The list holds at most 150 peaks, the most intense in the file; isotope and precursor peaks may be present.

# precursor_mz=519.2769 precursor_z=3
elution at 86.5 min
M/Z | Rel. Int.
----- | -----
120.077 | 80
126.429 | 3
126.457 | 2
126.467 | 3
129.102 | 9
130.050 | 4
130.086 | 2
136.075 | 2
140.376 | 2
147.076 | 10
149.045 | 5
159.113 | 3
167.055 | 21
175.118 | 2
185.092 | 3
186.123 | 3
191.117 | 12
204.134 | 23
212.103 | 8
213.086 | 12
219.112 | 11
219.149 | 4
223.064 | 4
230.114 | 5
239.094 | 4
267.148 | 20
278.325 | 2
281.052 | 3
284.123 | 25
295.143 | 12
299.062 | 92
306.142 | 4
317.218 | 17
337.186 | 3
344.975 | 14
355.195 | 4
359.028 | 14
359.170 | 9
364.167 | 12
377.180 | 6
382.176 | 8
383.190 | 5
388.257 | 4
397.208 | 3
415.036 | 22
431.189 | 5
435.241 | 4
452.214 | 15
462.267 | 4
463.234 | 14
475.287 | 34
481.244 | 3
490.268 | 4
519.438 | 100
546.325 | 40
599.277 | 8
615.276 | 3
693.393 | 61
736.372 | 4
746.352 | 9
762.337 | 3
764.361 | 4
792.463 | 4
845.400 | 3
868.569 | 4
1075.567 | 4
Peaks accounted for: 204.134 (y2) | 317.218 (y3) | 159.113 (y3²⁺) | 388.257 (y4) | 475.287 (y5) | 546.325 (y6) | 693.393 (y7) | 792.463 (y8) | 295.143 (b2) | 382.176 (b3) | 481.244 (b4) | 764.361 (b7) | 129.102 (y1-H2O) | 130.086 (y1-NH3) | 186.123 (y2-H2O) | 364.167 (b3-H2O) | 463.234 (b4-H2O) | 746.352 (b7-H2O) | 267.148 (a2) | 212.103 (internal ASA-H2O) | 230.114 (internal ASA) | 284.123 (internal PDA) | 306.142 (internal FAS) | 377.180 (internal FASA) | 383.190 (internal VPDA)
Sequence: FFSVPDAVFASAIGK [secure]
Mods: none | Precursor mass error: +0.4 ppm | Matched intensity: 40% | Backbone bonds with an ion: 10 of 14 | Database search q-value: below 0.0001 | Organism: Sordaria macrospora | Measured neutral mass: 1554.809 Da | Residues whose order the peaks leave open: P5-A7, G14-K15

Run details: This one is from Sordaria macrospora. Sample conditions: strain: R19027 (wild type); genotype: wild type; genome: PRJNA391581; material: mycelium; time: 7 days; medium: BMM liquid medium; method: trypsin digestion, pH 8. For digestion, trypsin was used.